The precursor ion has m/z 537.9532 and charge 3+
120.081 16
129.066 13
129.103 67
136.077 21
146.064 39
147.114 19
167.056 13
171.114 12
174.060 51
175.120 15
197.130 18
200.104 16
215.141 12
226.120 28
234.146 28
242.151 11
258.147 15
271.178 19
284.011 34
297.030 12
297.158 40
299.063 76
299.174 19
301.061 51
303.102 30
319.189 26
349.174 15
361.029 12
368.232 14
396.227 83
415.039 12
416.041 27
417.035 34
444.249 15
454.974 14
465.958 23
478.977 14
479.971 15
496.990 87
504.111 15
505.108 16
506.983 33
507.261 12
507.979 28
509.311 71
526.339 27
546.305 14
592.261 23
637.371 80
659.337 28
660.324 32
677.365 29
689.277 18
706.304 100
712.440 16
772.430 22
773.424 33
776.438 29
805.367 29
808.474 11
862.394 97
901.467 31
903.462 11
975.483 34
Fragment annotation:
* 147.114 = y(1)
* 234.146 = y(2)
* 349.174 = y(3)
* 592.261 = y(5)
* 706.304 = y(6)
* 805.367 = y(7)
* 862.394 = y(8)
* 975.483 = y(9)
* 226.120 = b(2)
* 297.158 = b(3)
* 396.227 = b(4)
* 509.311 = b(5)
* 637.371 = b(6)
* 129.103 = y(1)-18
* 689.277 = y(6)-17
* 368.232 = a(4)
* 299.174 = QAV internal
Best hit: PQAVLQLGVNNEDSK (almost certain)
PTMs: none; Calculated mass: 1610.8264 Da; Precursor error: +7.0 ppm; From protein: COMM domain-containing protein 10 (COMMD10, Q9Y6G5); Position in protein: 156-170; Taxon: Homo sapiens; Neutral mass: 1610.838 Da; Order not shown by the fragments: P1-Q2, N11-E12

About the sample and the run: Sample source (organism): Homo sapiens. The fragmentation method was HCD.